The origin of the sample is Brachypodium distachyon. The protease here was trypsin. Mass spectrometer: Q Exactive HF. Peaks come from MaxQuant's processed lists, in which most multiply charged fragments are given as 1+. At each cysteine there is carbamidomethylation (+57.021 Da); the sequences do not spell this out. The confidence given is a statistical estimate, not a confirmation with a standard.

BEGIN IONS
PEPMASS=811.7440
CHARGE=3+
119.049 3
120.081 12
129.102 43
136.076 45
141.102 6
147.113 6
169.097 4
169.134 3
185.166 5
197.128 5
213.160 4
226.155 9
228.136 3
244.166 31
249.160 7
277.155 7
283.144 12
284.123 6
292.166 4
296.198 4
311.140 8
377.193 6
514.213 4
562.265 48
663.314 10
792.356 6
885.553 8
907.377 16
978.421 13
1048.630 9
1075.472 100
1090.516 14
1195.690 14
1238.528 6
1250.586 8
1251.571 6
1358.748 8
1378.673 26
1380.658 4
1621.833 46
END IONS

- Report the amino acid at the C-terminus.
  The residue is lysine (K).

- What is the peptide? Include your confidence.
  YKGKPVVLYFYPADETPGCTK
Probability correct: 0.99

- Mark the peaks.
  Imm-F (120.081) | y1-18 (129.102) | Imm-Y (136.076) | int. PA-28 (141.102) | y1 (147.113) | int. PA (169.097) | int. PV-28 (169.134) | int. VL-28 (185.166) | int. PV (197.128) | int. VL (213.160) | int. KP (226.155) | int. LY-28 (249.160) | int. LY (277.155) | int. YF-28 (283.144) | int. PAD (284.123) | b2 (292.166) | int. PVV (296.198) | int. YF (311.140) | int. PADET (514.213) | y5 (562.265) | y6 (663.314) | y7 (792.356) | b8 (885.553) | y8 (907.377) | y9 (978.421) | b9 (1048.630) | y10 (1075.472) | b10 (1195.690) | y11 (1238.528) | b11 (1358.748)